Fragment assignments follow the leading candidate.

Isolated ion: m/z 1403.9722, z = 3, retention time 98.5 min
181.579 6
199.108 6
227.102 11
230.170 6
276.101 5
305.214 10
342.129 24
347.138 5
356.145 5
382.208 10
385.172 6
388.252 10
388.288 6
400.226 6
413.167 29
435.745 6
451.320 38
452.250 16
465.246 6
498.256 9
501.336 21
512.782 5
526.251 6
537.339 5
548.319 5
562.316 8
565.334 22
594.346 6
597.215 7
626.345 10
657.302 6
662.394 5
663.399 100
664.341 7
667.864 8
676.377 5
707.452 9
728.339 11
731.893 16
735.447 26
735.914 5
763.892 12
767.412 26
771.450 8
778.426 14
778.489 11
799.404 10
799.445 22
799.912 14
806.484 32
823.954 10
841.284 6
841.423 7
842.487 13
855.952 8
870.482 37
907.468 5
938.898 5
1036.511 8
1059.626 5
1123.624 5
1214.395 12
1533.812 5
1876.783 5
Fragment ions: 451.320 = y1, 663.399 = y3, 778.426 = y4, 907.468 = y5, 1036.511 = y6, 452.250 = b1, 565.334 = b2, 799.445 = b4, 400.226 = b4^2, 870.482 = b5, 435.745 = b5^2, 512.782 = b7^2, 1123.624 = b8, 562.316 = b8^2, 626.345 = b9^2, 763.892 = b11^2, 799.404 = b12^2, 855.952 = b13^2, 1876.783 = y14-H3PO4, 938.898 = y14-H3PO4^2, 501.336 = b2-CH4SO, 735.447 = b4-CH4SO, 806.484 = b5-CH4SO, 1059.626 = b8-CH4SO, 1533.812 = b12-CH4SO, 537.339 = a2, 771.450 = a4, 842.487 = a5, 199.108 = internal PE-CO, 227.102 = internal PE, 276.101 = internal QM(ox), 342.129 = internal PED, 347.138 = internal M(ox)QA, 356.145 = internal PEE, 382.208 = internal PGVQ, 413.167 = internal PEDA, 526.251 = internal PEDAI, 657.302 = internal PGVQM(ox)Q, 305.214 = intact tag, 799.912 = b12^2 iso1
Candidate sequences: {"(tmtpro)-M(ox)LPHAPGVQM(ox)QAIPEDAIPEES(ph)GDEDEEDPDK(tmtpro)": "99%"}
PTMs: a TMTpro tag on the N-terminus, oxidation on M1, oxidation on M10, phosphorylation on S22 and a TMTpro tag on K32 | Elemental formula: C162[13C]14H276N39[15N]4O69PS2 | Theoretical neutral mass: 4208.8940 Da | Mass error: +0.2 ppm | Protein: Histone deacetylase 1 (Hdac1, O09106) | Location: 372-403 | Protein's organism: Mus musculus | Measured neutral mass: 4208.895 Da | Residues whose order the peaks leave open: P3-H4, P6-G7, M10-Q11, P14-D26, P30-D31

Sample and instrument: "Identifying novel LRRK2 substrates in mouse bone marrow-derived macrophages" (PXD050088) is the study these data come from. Taxon: Mus musculus. Sample details: material: bone marrow-derived macrophages. Peptides were generated by digestion with trypsin. Instrument: Orbitrap Eclipse; fragmentation: HCD.